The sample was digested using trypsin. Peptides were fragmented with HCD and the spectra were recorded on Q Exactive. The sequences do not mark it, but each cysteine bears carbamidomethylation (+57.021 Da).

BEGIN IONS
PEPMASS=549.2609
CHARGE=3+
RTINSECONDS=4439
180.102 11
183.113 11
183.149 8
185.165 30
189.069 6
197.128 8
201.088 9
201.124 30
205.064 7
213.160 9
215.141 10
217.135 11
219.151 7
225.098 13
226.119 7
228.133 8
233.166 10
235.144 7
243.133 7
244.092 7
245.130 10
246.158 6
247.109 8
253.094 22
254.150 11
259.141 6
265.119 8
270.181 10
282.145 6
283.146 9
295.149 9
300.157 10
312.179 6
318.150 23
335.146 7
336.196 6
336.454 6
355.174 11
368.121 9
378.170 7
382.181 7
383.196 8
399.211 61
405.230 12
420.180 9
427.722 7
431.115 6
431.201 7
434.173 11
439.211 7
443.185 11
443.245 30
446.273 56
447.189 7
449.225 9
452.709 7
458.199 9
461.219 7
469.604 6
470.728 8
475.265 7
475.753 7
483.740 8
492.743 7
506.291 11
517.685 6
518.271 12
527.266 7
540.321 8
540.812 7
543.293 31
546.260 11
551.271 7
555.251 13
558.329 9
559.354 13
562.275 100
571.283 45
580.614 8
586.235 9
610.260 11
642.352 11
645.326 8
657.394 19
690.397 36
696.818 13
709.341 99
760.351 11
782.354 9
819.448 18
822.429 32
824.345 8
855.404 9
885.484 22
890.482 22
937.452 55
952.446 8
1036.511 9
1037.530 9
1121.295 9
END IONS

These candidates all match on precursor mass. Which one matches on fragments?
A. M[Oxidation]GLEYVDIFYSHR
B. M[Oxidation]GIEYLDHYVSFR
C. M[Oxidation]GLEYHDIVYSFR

A; M[Oxidation]GLEYVDIFYSHR. The matched b and y ions number 13 for A, 5 for B and 5 for C.

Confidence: 0.99
Matched peaks:
| m/z | ion |
|---|---|
| 562.28 | y4 |
| 709.34 | y5 |
| 399.21 | y3 |
| 937.45 | b8 |
| 822.43 | y6 |
| 318.15 | b3 |
| 610.26 | b5 |
| 546.26 | b5-CH4SO |
| 760.35 | b7-CH4SO |
| 254.15 | b3-CH4SO |
| 355.17 | y5²⁺ |
| 300.16 | int GLE |
| 295.15 | y2-NH3 |
| 1036.51 | y8 |
| 645.33 | b6-CH4SO |
| 383.20 | b4-CH4SO |
| 824.35 | b7 |
| 378.17 | int YVD |
| 382.18 | y3-NH3 |
| 447.19 | b4 |
| 205.06 | b2 |
| 312.18 | y2 |
| 282.15 | int GLE-H2O |